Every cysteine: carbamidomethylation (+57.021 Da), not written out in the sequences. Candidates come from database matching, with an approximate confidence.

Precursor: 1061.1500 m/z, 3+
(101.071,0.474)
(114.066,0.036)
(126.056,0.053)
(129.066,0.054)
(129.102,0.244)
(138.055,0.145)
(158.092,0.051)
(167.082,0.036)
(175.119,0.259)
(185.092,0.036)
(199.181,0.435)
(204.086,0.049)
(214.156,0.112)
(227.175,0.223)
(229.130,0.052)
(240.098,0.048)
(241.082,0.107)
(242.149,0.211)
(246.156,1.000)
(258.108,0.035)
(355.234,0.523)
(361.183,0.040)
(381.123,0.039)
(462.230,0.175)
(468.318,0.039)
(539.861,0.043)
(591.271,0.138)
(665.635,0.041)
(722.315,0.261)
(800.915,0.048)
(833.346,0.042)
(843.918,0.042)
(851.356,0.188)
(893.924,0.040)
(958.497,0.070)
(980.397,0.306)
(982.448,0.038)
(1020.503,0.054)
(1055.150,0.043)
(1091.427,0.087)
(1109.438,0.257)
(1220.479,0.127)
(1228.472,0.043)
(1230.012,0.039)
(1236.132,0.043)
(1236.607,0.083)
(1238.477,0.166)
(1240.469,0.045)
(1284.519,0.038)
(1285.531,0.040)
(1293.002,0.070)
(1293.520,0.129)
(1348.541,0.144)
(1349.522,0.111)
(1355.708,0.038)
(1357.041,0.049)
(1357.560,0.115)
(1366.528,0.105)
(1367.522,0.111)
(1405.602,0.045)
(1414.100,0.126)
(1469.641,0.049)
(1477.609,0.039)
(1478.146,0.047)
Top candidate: ILQLKESRQ[Deamidated]EEMNSQQEEEEMETDAR [60%] / ILQLKESRQEEMNSQQ[Deamidated]EEEEMETDAR [15%] / ILQLKESRQEEMN[Deamidated]SQQEEEEMETDAR [15%] / ILQLKESRQEEMNSQ[Deamidated]QEEEEMETDAR [5%]
Protein: Splicing factor 3B subunit 2 (SF3B2, Q13435); Protein positions: 276-301
Peaks accounted for, assuming the first:
(101.071,0.474) immonium Q
(114.066,0.036) n/a
(126.056,0.053) n/a
(129.066,0.054) n/a
(129.102,0.244) n/a
(138.055,0.145) n/a
(158.092,0.051) y1-NH3
(167.082,0.036) n/a
(175.119,0.259) y1
(185.092,0.036) n/a
(199.181,0.435) a2
(204.086,0.049) n/a
(214.156,0.112) LQ-CO internal
(227.175,0.223) b2
(229.130,0.052) y2-NH3
(240.098,0.048) QE-H2O internal
(241.082,0.107) n/a
(242.149,0.211) LQ internal
(246.156,1.000) y2
(258.108,0.035) QE internal
(355.234,0.523) b3
(361.183,0.040) y3
(381.123,0.039) n/a
(462.230,0.175) y4
(468.318,0.039) b4
(539.861,0.043) n/a
(591.271,0.138) y5
(665.635,0.041) n/a
(722.315,0.261) y6
(800.915,0.048) n/a
(833.346,0.042) y7-H2O
(843.918,0.042) n/a
(851.356,0.188) y7
(893.924,0.040) n/a
(958.497,0.070) n/a
(980.397,0.306) y8
(982.448,0.038) n/a
(1020.503,0.054) n/a
(1055.150,0.043) precursor-H2O^3+
(1091.427,0.087) y9-H2O
(1109.438,0.257) y9
(1220.479,0.127) y10-H2O
(1228.472,0.043) n/a
(1230.012,0.039) n/a
(1236.132,0.043) n/a
(1236.607,0.083) n/a
(1238.477,0.166) y10
(1240.469,0.045) n/a
(1284.519,0.038) n/a
(1285.531,0.040) n/a
(1293.002,0.070) n/a
(1293.520,0.129) y21^2+
(1348.541,0.144) y11-H2O
(1349.522,0.111) y11-NH3
(1355.708,0.038) b11
(1357.041,0.049) n/a
(1357.560,0.115) y22^2+
(1366.528,0.105) n/a
(1367.522,0.111) n/a
(1405.602,0.045) n/a
(1414.100,0.126) y23^2+
(1469.641,0.049) n/a
(1477.609,0.039) n/a
(1478.146,0.047) n/a

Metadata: This sample is of Homo sapiens origin. Digestion of the proteins employed trypsin. Fragmentation used: HCD.